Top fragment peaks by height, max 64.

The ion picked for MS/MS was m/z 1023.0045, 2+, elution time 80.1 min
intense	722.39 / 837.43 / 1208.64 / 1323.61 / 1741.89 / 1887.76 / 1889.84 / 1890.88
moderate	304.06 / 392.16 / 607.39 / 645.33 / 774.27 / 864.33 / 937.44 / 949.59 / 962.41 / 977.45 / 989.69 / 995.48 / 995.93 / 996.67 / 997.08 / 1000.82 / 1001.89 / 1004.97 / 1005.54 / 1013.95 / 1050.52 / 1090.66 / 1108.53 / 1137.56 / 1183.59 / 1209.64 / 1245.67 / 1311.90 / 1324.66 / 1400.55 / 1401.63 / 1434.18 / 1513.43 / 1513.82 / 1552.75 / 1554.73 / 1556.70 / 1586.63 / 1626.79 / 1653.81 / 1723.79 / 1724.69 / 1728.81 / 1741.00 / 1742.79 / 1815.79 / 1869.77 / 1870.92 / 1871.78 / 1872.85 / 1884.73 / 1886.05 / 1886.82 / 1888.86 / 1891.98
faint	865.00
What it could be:
#1 (+304.21)-STNDDASIYEILDER 99%
Modifications: a TMTpro tag on the N-terminus; Molecular formula: C80[13C]7H138N20[15N]2O34; Calculated monoisotopic mass: 2043.9921 Da; Mass error: +1.1 ppm; Cleavages seen: 14 of 14; Protein match: Gluconolactonase (KY5_7883c, A0A291QMF2)
Ions assigned:
* 1208.64 = y10
* 1741.89 = b13
* 837.43 = b5
* 1323.61 = y11
* 722.39 = b4
* 645.33 = y5
* 1400.55 = b10
* 1653.81 = y14
* 304.06 = y2
* 937.44 = y7
* 1108.53 = b8
* 1870.92 = b14
* 1871.78 = b14 isotope
* 1513.82 = b11
* 995.48 = b7
* 1626.79 = b12
* 1209.64 = y10 isotope
* 1324.66 = y11 isotope
* 1050.52 = y8
* 1742.79 = b13 isotope
* 1723.79 = b13-H2O
* 1013.95 = parent-H2O 2+
* 774.27 = y6
* 977.45 = b7-H2O
* 1137.56 = y9
* 1724.69 = b13-H2O isotope
* 392.16 = b1
* 607.39 = b3
* 1090.66 = b8-H2O
* 1401.63 = b10 isotope
* 1552.75 = y13

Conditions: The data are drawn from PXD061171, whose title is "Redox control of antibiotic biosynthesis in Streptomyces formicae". The sample derives from Streptomyces formicae. The sample: material: whole-cell biomass; medium: SFM agar; time: 5 days growth. The digestion used trypsin. Precursors were fragmented using CID; instrument: Orbitrap Eclipse. Low-resolution MS/MS; allow 0.5 m/z on fragment masses.